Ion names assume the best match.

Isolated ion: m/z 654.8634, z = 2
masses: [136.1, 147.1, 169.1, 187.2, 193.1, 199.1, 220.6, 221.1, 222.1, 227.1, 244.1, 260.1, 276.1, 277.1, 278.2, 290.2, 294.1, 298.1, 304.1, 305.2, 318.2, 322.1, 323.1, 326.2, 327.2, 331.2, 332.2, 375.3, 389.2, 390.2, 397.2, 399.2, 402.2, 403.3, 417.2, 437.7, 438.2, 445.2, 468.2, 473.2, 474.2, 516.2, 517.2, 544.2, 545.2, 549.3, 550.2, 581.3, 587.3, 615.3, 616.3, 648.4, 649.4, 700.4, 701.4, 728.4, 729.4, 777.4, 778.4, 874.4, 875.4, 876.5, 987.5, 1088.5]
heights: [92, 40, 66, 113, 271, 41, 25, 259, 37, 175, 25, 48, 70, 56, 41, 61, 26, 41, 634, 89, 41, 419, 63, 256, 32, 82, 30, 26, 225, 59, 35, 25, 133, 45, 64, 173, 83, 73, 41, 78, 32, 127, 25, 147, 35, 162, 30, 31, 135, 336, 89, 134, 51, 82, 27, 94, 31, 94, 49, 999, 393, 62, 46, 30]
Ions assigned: y1 at 147.1; y2 at 260.1; y3 at 331.2; y4 at 402.2; y5 at 549.3; y6 at 648.4; y7 at 777.4; y7^2 at 389.2; y8 at 874.4; y8^2 at 437.7; y9 at 987.5; y10 at 1088.5; b2 at 221.1; b3 at 322.1; b3-18 at 304.1; b4-18 at 417.2; a2 at 193.1; a3 at 294.1; immonium Y at 136.1; y4 M+1 at 403.3; y5 M+1 at 550.2; y6 M+1 at 649.4; y7 M+1 at 778.4; y8 M+1 at 875.4
Peptide candidates:
1. GYTIPEVFAALK - 0.99
Modified residues: none | Explained intensity: 61% | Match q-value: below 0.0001 | Organism: Trichodesmium erythraeum | Order not fixed by the main ion series: G1-Y2

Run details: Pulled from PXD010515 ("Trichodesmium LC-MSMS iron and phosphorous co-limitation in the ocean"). The sample comes from Trichodesmium erythraeum IMS101. The peptides come from proteins digested with trypsin. Recorded on Orbitrap Fusion. Fragment m/z values are accurate only to about 0.5.